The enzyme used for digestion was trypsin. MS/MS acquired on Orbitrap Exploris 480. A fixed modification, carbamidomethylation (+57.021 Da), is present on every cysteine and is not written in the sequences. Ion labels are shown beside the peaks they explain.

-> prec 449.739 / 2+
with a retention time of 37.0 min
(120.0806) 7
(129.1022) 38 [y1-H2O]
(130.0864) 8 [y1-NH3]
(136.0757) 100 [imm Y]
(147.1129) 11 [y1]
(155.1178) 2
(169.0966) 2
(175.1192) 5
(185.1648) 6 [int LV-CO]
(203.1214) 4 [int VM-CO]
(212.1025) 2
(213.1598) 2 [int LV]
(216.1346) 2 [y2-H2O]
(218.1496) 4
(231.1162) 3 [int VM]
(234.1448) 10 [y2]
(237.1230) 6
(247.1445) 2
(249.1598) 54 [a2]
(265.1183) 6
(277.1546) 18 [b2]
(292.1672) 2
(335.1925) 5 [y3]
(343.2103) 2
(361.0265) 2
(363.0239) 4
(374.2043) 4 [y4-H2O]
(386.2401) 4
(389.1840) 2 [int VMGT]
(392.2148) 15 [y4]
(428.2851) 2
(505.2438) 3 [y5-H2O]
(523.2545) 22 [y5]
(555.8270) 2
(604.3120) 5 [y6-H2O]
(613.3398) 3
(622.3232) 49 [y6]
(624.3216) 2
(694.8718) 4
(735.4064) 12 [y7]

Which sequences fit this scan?
1. YLVMGTSK - 99%

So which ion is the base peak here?
Ion imm Y is the peak at m/z 136.0757: the immonium ion of tyrosine.